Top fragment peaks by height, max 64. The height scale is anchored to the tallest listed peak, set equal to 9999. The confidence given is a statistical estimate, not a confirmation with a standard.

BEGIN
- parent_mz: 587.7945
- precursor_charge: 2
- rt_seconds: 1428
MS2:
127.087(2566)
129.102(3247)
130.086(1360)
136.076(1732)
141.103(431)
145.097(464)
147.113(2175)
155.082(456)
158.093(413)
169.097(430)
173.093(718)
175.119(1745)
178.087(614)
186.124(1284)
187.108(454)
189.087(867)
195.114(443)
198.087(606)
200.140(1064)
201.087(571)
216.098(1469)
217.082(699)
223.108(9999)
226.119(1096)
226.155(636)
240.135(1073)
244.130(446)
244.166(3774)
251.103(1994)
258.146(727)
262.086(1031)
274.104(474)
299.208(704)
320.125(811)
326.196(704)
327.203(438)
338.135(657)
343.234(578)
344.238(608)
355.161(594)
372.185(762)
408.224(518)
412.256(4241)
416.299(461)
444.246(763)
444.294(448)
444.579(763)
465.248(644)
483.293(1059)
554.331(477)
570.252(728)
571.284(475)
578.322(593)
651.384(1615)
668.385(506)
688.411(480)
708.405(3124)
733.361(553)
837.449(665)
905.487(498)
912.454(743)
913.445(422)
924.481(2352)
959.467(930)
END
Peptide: SYSEGPAAPAPK (secure)
Formula: C52H79N13O18; Explained intensity: 67%; Bonds covered: 9 of 11; Order not shown by the fragments: S1-Y2, P9-A10
Labelled peaks: {"127.087": "internal-GP-CO", "129.102": "y1-H2O", "130.086": "y1-NH3", "136.076": "Imm-Y", "141.103": "internal-PA-CO", "147.113": "y1", "155.082": "internal-GP", "169.097": "internal-PA", "189.087": "internal-SE-CO", "217.082": "internal-SE", "223.108": "a2", "226.119": "internal-GPA", "226.155": "y2-H2O", "240.135": "internal-PAA", "244.166": "y2", "251.103": "b2", "274.104": "internal-SEG", "320.125": "b3-H2O", "326.196": "y7^2+", "338.135": "b3", "355.161": "internal-EGPA", "408.224": "internal-PAAPA", "412.256": "y4", "483.293": "y5", "554.331": "y6", "651.384": "y7", "708.405": "y8", "837.449": "y9", "924.481": "y10"}

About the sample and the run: The sample analysed here came from Homo sapiens. Recorded for this sample: clinical group: histologically normal; time: adult; material: heart; extract: basic reversed-phase peptide fractionation; method: basic reversed-phase fractionation, LTQ Orbitrap Elite; fraction: 05. MS/MS fragmentation: HCD.